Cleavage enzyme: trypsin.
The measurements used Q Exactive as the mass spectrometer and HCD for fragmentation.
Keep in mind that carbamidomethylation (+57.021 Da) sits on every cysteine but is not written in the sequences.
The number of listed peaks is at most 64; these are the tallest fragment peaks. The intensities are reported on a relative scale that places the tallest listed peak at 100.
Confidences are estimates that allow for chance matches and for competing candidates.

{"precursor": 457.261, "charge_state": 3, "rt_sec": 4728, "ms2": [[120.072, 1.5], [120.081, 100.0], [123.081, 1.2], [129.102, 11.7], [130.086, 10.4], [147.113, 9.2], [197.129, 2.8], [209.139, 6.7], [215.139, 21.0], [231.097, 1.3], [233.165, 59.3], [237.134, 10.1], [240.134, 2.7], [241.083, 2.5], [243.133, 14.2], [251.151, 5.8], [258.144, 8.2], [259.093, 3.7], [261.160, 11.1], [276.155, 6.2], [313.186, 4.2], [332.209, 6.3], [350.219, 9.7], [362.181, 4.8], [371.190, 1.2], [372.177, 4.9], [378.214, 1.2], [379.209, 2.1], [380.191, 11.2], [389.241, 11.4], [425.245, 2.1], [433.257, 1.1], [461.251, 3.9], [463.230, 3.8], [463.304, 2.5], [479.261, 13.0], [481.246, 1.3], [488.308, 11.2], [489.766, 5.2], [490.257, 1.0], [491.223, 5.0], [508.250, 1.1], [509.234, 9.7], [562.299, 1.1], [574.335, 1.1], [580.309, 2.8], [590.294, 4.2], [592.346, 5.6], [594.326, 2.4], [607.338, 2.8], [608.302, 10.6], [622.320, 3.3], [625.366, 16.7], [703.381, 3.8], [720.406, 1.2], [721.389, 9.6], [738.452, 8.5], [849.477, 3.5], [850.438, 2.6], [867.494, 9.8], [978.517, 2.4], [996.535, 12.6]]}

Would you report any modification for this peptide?
Yes, this peptide has deamidation on Q5.

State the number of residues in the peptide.
Its length is 11 residues.

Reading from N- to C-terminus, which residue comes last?
Lysine, i.e. K.

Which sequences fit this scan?
LFLEQ(deam)IHVLEK
Certainty: confident
Close rivals: none in contention

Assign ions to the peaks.
120.081 [F immonium], 129.102 [y1-H2O], 130.086 [y1-NH3], 147.113 [y1], 209.139 [internal HV-CO], 215.139 [internal LE-CO], 231.097 [internal EQ(deam)-CO], 233.165 [a2], 237.134 [internal HV], 241.083 [internal EQ(deam)-H2O], 243.133 [internal LE], 251.151 [internal IH], 258.144 [y2-H2O], 259.093 [internal EQ(deam)], 261.160 [b2], 276.155 [y2], 313.186 [y5 2+], 350.219 [internal IHV], 372.177 [internal LEQ(deam)], 380.191 [internal Q(deam)IH], 389.241 [y3], 425.245 [y7-H2O 2+], 463.304 [internal IHVL], 479.261 [internal Q(deam)IHV], 488.308 [y4], 489.766 [y8-H2O 2+], 490.257 [y8-NH3 2+], 509.234 [internal EQ(deam)IH], 625.366 [y5], 738.452 [y6], 849.477 [y7-H2O], 867.494 [y7], 978.517 [y8-H2O], 996.535 [y8]